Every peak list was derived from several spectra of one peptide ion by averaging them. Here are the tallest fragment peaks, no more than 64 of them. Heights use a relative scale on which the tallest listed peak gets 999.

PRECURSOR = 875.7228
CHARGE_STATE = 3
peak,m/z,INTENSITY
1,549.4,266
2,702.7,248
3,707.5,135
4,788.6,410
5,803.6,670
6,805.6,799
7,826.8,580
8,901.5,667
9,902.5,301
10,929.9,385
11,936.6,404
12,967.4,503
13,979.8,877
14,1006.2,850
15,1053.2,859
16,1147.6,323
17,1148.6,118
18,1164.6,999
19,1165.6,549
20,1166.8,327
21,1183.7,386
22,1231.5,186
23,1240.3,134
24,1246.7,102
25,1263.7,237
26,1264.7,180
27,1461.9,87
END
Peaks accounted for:
y6 707.5
y8 936.6
y10 1164.6
y11 1263.7
b7 901.5
b12 1461.9
b13++ 788.6
b20++ 1183.7
b21++ 1240.3
y11-NH3 1246.7
b7-H3PO4 803.6
b7 isotope 902.5
y10 isotope 1165.6
Likeliest peptide: SYS[Phospho]KELINTDMVNNDNQFGDLK
Reliability: fair
Alternatives: SY[Phospho]SKELINTDMVNNDNQFGDLK, speculative; S[Phospho]YSKELINTDMVNNDNQFGDLK, speculative; SYSKELINT[Phospho]DMVNNDNQFGDLK, speculative
Localization is not certain.

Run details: The sample was taken from Plasmodium falciparum. Tandem mass spectra were obtained by CID. Low-resolution MS/MS; allow 0.5 m/z on fragment masses.